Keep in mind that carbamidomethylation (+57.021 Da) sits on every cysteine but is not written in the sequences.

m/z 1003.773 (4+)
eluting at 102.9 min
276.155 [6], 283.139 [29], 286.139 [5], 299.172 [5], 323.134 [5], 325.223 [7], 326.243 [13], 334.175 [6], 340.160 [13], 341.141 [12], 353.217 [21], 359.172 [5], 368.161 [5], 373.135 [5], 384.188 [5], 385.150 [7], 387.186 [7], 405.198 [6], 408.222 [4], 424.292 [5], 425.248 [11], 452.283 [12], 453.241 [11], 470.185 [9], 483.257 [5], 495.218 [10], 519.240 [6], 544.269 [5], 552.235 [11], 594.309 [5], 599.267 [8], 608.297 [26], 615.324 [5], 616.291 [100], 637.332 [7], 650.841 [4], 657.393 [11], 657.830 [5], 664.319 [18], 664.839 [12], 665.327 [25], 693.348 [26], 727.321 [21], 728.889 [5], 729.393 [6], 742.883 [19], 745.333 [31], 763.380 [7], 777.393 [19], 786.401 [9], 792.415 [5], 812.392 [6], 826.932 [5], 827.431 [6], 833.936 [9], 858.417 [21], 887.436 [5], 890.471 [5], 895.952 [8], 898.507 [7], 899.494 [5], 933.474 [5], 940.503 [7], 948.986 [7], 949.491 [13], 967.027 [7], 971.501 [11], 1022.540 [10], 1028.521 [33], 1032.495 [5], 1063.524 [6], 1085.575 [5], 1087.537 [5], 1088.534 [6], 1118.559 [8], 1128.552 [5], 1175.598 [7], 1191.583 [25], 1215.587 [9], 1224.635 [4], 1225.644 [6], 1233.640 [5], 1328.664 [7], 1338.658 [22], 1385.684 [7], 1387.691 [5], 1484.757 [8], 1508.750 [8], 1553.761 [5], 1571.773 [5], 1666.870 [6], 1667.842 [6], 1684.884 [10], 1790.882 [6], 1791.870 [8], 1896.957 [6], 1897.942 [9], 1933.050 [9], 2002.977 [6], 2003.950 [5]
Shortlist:
* IIVPGPAGFHPPSAAQLGVSLPDPGQGLFYGLLEPNEEK - 90%
Modified residues: none; Formula: C186H283N45O54; Monoisotopic mass: 4011.0782 Da; Source protein: 2-oxoglutarate:ferredoxin oxidoreductase delta subunit (forD, A0A0K2G932); Protein positions: 13-51; Organism: Nitrospira moscoviensis; Neutral mass: 4011.063 Da
Fragment ions: y2 (276.155), internal PGQ (283.139), internal QLG (299.172), b3 (326.243), internal YGL (334.175), internal PGQG (340.160), internal FYG (368.161), internal NEE (373.135), y3-H2O (387.186), y3 (405.198), internal PGQGL (453.241), internal EPNE (470.185), internal PDPGQ (495.218), y4 (519.240), internal PDPGQG (552.235), y5-NH3 (599.267), y5 (616.291), y6-H2O (727.321), y6 (745.333), y7 (858.417), y16-NH3²⁺ (887.436), y16²⁺ (895.952), b20-NH3²⁺ (940.503), y8 (971.501), y9 (1028.521), y10 (1191.583), y11 (1338.658), y13 (1508.750), y16 (1790.882), y16 13C (1791.870), y18 (2002.977)

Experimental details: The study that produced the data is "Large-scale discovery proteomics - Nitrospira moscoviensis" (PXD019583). Sampled organism(s): Nitrospira moscoviensis. Deep discovery proteomics of the nitrite-oxidizing bacterium Nitrospira moscoviensis grown on nitrite in a membrane bioreactor, to confirm expression of a genome-scale metabolic model. A soluble/whole-cell protein digest was split into 8 high pH reversed-phase fractions, and a membrane protein fraction was digested with five protease schemes; each was injected in duplicate. Sample details: run type: fraction series; strain: M-1; genome: NZ_CP011801.1; material: cells; medium: NOB mineral salts medium with nitrite; setting: membrane bioreactor, steady state; extract: soluble protein fraction, high pH reversed-phase fractionated; fraction: high pH fraction 8. The digesting enzyme was trypsin. The mass spectrometer was Q Exactive.